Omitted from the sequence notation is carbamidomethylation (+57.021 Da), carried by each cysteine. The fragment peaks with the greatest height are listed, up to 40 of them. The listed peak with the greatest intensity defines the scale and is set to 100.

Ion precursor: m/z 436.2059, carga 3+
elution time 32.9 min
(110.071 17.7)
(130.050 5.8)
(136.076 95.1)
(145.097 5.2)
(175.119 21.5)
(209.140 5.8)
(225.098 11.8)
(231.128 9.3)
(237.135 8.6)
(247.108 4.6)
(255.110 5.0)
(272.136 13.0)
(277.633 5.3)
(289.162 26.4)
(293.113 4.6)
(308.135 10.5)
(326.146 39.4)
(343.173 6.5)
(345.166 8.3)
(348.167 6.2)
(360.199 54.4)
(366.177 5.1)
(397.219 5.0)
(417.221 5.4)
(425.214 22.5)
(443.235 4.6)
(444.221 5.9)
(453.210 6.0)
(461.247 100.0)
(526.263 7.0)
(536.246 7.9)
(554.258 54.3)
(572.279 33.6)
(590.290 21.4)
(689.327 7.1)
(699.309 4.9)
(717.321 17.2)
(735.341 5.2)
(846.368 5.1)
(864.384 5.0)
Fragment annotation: imm(H) at 110.071 | imm(Y) at 136.076 | y1 at 175.119 | HV-28 internal at 209.140 | SH internal at 225.098 | y4^2+ at 231.128 | HV internal at 237.135 | y2-17 at 272.136 | b5^2+ at 277.633 | y2 at 289.162 | EY internal at 293.113 | b3-18 at 308.135 | b3 at 326.146 | y3-17 at 343.173 | HVE-18 internal at 348.167 | y3 at 360.199 | HVE internal at 366.177 | a4 at 397.219 | b4 at 425.214 | y4-18 at 443.235 | y4-17 at 444.221 | SHVE internal at 453.210 | y4 at 461.247 | a5 at 526.263 | b5-18 at 536.246 | b5 at 554.258 | y5-18 at 572.279 | y5 at 590.290 | a6 at 689.327 | b6-18 at 699.309 | b6 at 717.321 | y6-18 at 735.341 | b7 at 846.368 | y7-18 at 864.384
Proposed peptide: TSHVEYETANR (very high)
Modified residues: none
Theoretical neutral mass: 1305.5949 Da
Share of listed intensity explained: 95%
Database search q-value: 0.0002
Order not fixed by the main ion series: T1-H3

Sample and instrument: For digestion, trypsin was used. The peptide ions were fragmented by HCD; the mass spectrometer was Orbitrap Exploris 480.